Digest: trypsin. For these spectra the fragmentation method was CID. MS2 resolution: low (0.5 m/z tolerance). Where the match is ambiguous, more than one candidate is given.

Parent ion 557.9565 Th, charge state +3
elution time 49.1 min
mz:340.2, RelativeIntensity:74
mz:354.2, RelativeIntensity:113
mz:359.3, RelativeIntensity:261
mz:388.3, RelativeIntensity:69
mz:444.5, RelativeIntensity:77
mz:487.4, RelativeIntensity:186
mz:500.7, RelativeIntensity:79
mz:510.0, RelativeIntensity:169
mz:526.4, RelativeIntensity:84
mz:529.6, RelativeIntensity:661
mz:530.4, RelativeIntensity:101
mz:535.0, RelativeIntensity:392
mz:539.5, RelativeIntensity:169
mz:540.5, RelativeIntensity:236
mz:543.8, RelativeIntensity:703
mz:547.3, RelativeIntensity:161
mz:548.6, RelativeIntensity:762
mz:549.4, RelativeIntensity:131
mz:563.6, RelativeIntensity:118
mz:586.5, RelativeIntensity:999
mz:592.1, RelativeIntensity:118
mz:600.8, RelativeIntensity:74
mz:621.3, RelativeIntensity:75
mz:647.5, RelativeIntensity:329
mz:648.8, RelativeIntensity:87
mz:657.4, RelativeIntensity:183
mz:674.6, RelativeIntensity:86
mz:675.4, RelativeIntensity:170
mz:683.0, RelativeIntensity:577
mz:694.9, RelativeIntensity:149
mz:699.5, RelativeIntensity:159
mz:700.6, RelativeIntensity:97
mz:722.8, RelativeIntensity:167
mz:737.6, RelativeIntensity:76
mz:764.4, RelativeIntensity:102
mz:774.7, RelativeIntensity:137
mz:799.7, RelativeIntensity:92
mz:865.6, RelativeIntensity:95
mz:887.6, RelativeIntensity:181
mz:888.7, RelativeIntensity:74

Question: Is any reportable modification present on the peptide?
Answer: No, there is none to report.

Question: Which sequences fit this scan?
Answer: SGYAGQHASNLGGIIAR (firm, 99%)

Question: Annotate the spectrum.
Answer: 359.3 = y3, 487.4 = b10^2+, 529.6 = y5, 535.0 = b11-H2O^2+, 543.8 = b11^2+, 547.3 = b6-NH3, 586.5 = y6, 600.8 = b13^2+, 647.5 = y13^2+, 657.4 = b14^2+, 683.0 = y14^2+, 699.5 = y7, 764.4 = y15^2+

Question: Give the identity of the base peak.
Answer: Ion: y6. m/z: 586.5. Corresponds to the last 6 residues (GGIIAR), charge 1+.